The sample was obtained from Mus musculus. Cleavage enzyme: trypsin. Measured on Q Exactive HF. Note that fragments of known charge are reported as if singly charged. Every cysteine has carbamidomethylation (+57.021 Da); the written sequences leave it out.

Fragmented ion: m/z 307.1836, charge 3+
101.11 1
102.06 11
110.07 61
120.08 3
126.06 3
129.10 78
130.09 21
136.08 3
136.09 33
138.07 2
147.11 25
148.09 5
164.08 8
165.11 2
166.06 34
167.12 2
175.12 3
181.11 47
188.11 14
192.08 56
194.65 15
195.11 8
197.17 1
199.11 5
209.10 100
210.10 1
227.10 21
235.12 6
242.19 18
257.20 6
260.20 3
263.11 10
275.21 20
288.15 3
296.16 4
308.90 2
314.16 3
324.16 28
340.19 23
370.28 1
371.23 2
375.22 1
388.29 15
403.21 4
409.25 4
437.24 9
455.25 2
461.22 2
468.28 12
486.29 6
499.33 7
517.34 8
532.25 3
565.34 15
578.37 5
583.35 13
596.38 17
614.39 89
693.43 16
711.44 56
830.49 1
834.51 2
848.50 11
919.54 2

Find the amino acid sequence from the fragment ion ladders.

The precursor ion at m/z 307.1836 carries charge 3+, so its neutral mass is 918.529 Da.

y ladder, starting at 19.018 for water plus a proton, read from the C-terminus:
y1 147.11: +128.09 = K
y2 275.21: +128.10 = K
y3 388.29: +113.08 = L/I
y4 517.34: +129.05 = E
y5 614.39: +97.05 = P
y6 711.44: +97.05 = P
y7 848.50: +137.06 = H
Last y -> MH+ (whole peptide): 71.04 = A

For the b series, read from the N-terminus and start from a proton (1.007):
b2 209.10: +208.09 = a gap, perhaps A + H
b4 403.21: +194.11 = a gap consistent with P + P
b5 532.25: +129.04 = E
The last b ion falls 369.28 short of MH+ minus water, which corresponds to a gap, not read here

The spectrum matches AHPPELKK, whose calculated mass is 918.529 Da. These steps cannot tell L from I.

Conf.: near certain
Identified fragments:
y1+	147.11
y2+	275.21
y3+	388.29
y3++	194.65
y4+	517.34
y5+	614.39
y6+	711.44
y7+	848.50
b2+	209.10
b4+	403.21
b5+	532.25
y1-H2O+	129.10
y1-NH3+	130.09
y2-H2O+	257.20
y3-H2O+	370.28
y4-H2O+	499.33
y5-H2O+	596.38
y6-H2O+	693.43
y7-H2O+	830.49
b3-H2O+	288.15
a2+	181.11
a4+	375.22
p+	919.54
int(PP-CO)	167.12
int(PP)	195.11
int(PE-CO)	199.11
int(PE)	227.10
int(HP)	235.12
int(LK)	242.19
int(PPE)	324.16
int(PEL)	340.19
int(ELK)	371.23
int(PPEL)	437.24
int(HPPE)	461.22
int(PELK)	468.28
int(PPELK)	565.34
imm. K	101.11
imm. E	102.06
imm. H	110.07